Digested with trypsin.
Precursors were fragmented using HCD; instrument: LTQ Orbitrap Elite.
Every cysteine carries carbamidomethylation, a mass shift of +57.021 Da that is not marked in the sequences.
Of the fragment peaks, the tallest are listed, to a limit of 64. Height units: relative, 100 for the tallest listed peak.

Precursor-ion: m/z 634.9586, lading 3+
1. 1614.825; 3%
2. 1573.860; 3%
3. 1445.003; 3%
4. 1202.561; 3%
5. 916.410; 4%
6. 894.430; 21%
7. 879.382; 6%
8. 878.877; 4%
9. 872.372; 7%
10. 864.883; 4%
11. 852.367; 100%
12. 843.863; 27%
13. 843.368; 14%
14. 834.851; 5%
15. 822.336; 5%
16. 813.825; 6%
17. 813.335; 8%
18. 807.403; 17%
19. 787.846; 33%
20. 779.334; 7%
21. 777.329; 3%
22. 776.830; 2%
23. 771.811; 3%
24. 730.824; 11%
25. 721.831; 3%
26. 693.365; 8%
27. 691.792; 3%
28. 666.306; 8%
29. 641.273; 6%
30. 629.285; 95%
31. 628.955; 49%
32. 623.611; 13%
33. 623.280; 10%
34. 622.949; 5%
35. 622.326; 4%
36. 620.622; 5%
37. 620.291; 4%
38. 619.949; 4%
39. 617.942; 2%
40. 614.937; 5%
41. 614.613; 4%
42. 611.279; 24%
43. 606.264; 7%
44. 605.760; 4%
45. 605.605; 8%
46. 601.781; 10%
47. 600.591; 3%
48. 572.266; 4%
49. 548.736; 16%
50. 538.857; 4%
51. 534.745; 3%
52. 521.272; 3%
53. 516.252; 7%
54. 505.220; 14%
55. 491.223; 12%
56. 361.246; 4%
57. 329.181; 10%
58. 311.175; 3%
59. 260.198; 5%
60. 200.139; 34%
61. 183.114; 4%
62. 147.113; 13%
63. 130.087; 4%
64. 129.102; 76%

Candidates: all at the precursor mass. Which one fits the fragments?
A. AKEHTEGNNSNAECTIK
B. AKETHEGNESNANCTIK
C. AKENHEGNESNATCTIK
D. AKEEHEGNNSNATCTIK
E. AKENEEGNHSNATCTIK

It is E, AKENEEGNHSNATCTIK.

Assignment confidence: confident
What each peak is:
m/z 147.113: y1
m/z 260.198: y2
m/z 361.246: y3
m/z 521.272: y4
m/z 622.326: y5
m/z 693.365: y6
m/z 807.403: y7
m/z 894.430: y8
m/z 516.252: y9(2+)
m/z 1202.561: y11
m/z 601.781: y11(2+)
m/z 666.306: y12(2+)
m/z 730.824: y13(2+)
m/z 787.846: y14(2+)
m/z 852.367: y15(2+)
m/z 916.410: y16(2+)
m/z 611.279: y16(3+)
m/z 200.139: b2
m/z 329.181: b3
m/z 572.266: b5
m/z 872.372: b8
m/z 505.220: b9(2+)
m/z 548.736: b10(2+)
m/z 605.760: b11(2+)
m/z 641.273: b12(2+)
m/z 691.792: b13(2+)
m/z 771.811: b14(2+)
m/z 822.336: b15(2+)
m/z 878.877: b16(2+)
m/z 129.102: y1-H2O
m/z 130.087: y1-NH3
m/z 721.831: y13-H2O(2+)
m/z 779.334: y14-NH3(2+)
m/z 843.368: y15-H2O(2+)
m/z 843.863: y15-NH3(2+)
m/z 183.114: b2-NH3
m/z 311.175: b3-H2O
m/z 813.335: b15-H2O(2+)
m/z 813.825: b15-NH3(2+)
m/z 628.955: prec-H2O(3+)
m/z 629.285: prec-NH3(3+)
m/z 879.382: b16(2+) iso1